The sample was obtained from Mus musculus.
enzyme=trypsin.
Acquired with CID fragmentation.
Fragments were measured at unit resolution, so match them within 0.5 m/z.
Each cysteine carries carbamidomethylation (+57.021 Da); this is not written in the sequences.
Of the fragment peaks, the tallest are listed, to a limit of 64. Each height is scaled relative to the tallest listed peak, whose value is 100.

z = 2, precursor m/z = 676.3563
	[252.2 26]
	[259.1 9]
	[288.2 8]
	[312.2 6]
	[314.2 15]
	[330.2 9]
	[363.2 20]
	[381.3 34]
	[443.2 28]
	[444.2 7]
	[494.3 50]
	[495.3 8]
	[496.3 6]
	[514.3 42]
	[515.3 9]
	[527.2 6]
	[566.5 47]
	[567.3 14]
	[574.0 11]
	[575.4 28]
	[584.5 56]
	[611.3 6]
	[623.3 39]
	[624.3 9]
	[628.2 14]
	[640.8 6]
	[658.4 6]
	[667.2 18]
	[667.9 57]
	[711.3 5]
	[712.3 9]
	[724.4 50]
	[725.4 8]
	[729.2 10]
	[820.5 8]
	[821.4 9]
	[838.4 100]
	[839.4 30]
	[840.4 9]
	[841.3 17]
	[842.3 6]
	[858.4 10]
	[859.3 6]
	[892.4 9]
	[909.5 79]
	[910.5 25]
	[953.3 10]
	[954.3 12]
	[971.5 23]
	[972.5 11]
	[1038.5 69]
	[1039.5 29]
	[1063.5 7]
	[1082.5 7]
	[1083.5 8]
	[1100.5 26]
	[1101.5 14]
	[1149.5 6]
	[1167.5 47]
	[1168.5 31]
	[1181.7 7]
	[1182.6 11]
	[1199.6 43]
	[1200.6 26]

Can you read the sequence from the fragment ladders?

Precursor m/z 676.3563, charge 2+, neutral mass 1350.698 Da.

y ions: C-terminus first, starting mass water plus a proton (19.018):
y(n) 252.2: +233.2 = an unread stretch
y(n) 381.3: +129.1 = E
y(n) 494.3: +113.0 = L/I
y(n) 623.3: +129.0 = E
y(n) 724.4: +101.1 = T
y(n) 838.4: +114.0 = N
y(n) 909.5: +71.1 = A
y(n) 1038.5: +129.0 = E
y(n) 1167.5: +129.0 = E
Last y ion to whole peptide (MH+): 184.2 = a gap that could be A + L/I, or P + S

b fragments, read from the N-terminus, starting with one proton (1.007):
b(n) 314.2: +313.2 = an unread stretch
b(n) 443.2: +129.0 = E
b(n) 514.3: +71.1 = A
b(n) 628.2: +113.9 = N
b(n) 729.2: +101.0 = T
b(n) 858.4: +129.2 = E
b(n) 971.5: +113.1 = L/I
b(n) 1100.5: +129.0 = E
b(n) 1199.6: +99.1 = V
Between the last b ion and the whole peptide (MH+ - H2O): 134.1 = an unread stretch

So far the sequence reads <184.2>EEANTELEV<134.1>, with masses in place of the unread parts. Each L may be isoleucine.

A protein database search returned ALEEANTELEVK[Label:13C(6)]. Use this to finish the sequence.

184.2 Da is AL, whose residues add up to 184.121.
134.1 Da is K[Label:13C(6)], whose residues add up to 134.115.
The peptide's calculated mass is 1350.697 Da.

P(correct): 99%
Explained peaks: 252.2 is y2 | 381.3 is y3 | 494.3 is y4 | 623.3 is y5 | 724.4 is y6 | 838.4 is y7 | 909.5 is y8 | 1038.5 is y9 | 1167.5 is y10 | 584.5 is y10^2+ | 640.8 is y11^2+ | 314.2 is b3 | 443.2 is b4 | 514.3 is b5 | 628.2 is b6 | 729.2 is b7 | 858.4 is b8 | 971.5 is b9 | 1100.5 is b10 | 1199.6 is b11 | 820.5 is y7-18 | 821.4 is y7-17 | 892.4 is y8-17 | 1149.5 is y10-18 | 575.4 is y10-18^2+ | 611.3 is b6-17 | 711.3 is b7-18 | 712.3 is b7-17 | 841.3 is b8-17 | 954.3 is b9-17 | 1082.5 is b10-18 | 1083.5 is b10-17 | 1181.7 is b11-18 | 1182.6 is b11-17 | 667.2 is p-18^2+ | 444.2 is b4 iso1 | 495.3 is y4 iso1 | 515.3 is b5 iso1 | 624.3 is y5 iso1 | 725.4 is y6 iso1 | 839.4 is y7 iso1 | 842.3 is b8-17 iso1 | 859.3 is b8 iso1 | 910.5 is y8 iso1 | 972.5 is b9 iso1 | 1039.5 is y9 iso1 | 1101.5 is b10 iso1 | 1168.5 is y10 iso1 | 1200.6 is b11 iso1